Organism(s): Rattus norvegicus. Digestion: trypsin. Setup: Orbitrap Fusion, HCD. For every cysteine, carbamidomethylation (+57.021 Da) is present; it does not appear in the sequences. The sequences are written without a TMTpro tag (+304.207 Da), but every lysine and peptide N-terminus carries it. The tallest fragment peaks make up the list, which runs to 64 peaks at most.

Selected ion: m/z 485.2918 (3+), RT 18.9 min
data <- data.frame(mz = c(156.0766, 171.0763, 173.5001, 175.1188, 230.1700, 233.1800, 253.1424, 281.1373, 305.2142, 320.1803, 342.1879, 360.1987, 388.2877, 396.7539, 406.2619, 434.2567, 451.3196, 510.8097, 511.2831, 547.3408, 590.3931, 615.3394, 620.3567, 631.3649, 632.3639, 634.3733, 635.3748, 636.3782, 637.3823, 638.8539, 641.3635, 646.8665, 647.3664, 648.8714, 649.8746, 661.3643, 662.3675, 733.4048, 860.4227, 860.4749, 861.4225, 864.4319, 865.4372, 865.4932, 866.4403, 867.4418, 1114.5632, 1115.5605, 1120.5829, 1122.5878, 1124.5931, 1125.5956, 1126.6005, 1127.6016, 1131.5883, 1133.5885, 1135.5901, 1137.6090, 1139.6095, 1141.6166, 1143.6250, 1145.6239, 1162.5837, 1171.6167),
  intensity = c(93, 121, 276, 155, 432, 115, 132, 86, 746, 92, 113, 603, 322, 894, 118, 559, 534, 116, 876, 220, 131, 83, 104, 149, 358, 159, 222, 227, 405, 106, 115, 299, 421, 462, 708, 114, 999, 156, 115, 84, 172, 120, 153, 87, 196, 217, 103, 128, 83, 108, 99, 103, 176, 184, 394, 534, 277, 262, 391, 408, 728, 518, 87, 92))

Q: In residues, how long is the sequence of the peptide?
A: 7 residues in total.

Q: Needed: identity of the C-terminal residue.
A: Lysine, symbol K.

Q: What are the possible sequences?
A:
1. ELDANRK (prob. 95%)

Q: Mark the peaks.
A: 451.3196 = y1 | 396.7539 = y4²⁺ | 510.8097 = y6²⁺ | 434.2567 = b1 | 547.3408 = b2 | 662.3675 = b3 | 733.4048 = b4 | 590.3931 = y2-NH3 | 406.2619 = a1 | 634.3733 = a3 | 342.1879 = int(ANR) | 305.2142 = cleaved tag

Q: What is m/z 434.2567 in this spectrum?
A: The m/z 434.2567 peak is b1, meaning the first residue (E), charge 1+.

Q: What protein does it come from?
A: Spectrin, beta, non-erythrocytic 4 (Sptbn4, A0A0G2K677), residues 2475 to 2481 (not unique: other genes encoding it, 1).

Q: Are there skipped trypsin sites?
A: Uncut after R6; total 1.